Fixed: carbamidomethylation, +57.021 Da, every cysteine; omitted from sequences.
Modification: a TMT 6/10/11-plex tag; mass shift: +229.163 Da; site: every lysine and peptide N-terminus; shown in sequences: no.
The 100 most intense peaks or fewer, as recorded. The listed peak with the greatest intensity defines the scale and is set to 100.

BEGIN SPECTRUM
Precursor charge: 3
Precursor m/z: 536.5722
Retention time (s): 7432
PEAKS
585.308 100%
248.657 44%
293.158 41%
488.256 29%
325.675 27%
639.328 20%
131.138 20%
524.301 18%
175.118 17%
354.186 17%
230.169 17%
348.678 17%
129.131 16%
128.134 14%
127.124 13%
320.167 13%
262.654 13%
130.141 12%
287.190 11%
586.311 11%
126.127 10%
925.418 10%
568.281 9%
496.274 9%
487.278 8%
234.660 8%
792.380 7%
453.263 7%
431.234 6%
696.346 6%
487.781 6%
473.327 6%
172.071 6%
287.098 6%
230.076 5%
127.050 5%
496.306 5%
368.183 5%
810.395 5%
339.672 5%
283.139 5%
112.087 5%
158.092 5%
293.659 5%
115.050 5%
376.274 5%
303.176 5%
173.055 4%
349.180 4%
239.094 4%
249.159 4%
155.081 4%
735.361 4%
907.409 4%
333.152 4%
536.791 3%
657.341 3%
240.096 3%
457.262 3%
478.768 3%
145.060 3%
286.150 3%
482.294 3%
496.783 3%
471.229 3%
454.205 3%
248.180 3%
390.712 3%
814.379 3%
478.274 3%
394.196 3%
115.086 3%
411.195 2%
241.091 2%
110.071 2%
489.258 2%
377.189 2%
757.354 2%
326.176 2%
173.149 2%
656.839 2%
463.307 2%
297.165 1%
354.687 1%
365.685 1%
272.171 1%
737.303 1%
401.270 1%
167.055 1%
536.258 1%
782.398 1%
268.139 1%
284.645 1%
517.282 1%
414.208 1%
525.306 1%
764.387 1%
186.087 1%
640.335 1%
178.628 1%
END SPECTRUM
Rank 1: GPS(ph)ADGGGDPGQQR
ID confidence: high, 99%
Lower-ranked matches: none in contention
Theoretical neutral mass: 1606.6940 Da
Error: +0.5 ppm
Intensity explained: 62%
Cleavages seen: 9 of 13
Protein's organism: Chlamydomonas reinhardtii
Residues whose order the peaks leave open: P2-D5, G8-D9
Identified fragments: [(585.31, "y_5"), (293.16, "y_5 2+"), (488.26, "y_4"), (639.33, "b_5-H3PO4"), (131.14, "tag reporter"), (524.30, "b_4-H3PO4"), (175.12, "y_1"), (230.17, "cleaved tag"), (129.13, "tag reporter"), (128.13, "tag reporter"), (127.12, "tag reporter"), (130.14, "tag reporter"), (287.19, "b_1"), (586.31, "y_5 13C"), (126.13, "tag reporter"), (925.42, "b_9-H3PO4"), (568.28, "y_5-NH3"), (453.26, "b_3-H3PO4"), (431.23, "y_3"), (696.35, "b_6-H3PO4"), (172.07, "internal-GGG"), (287.10, "internal-DGGG"), (230.08, "internal-DGG"), (810.40, "b_8-H3PO4"), (283.14, "internal-PGQ"), (112.09, "Imm-R-NH3"), (158.09, "y_1-NH3"), (293.66, "y_5 2+ 13C"), (115.05, "internal-GG"), (303.18, "y_2"), (173.06, "internal-DG"), (155.08, "internal-PG"), (145.06, "internal-DG-CO"), (286.15, "y_2-NH3"), (471.23, "y_4-NH3"), (814.38, "y_8"), (411.20, "internal-PGQQ"), (489.26, "y_4 13C"), (757.35, "y_7"), (737.30, "b_5"), (284.65, "y_5-NH3 2+"), (414.21, "y_3-NH3"), (525.31, "b_4-H3PO4 13C"), (186.09, "internal-GQ"), (640.34, "b_5-H3PO4 13C")]

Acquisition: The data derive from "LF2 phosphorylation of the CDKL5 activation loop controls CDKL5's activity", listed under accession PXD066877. Taxonomy: Chlamydomonas reinhardtii. Experimental condition: method: TMT 6-plex, Q Exactive Plus. Proteolytic enzyme: trypsin. Fragmentation technique: HCD.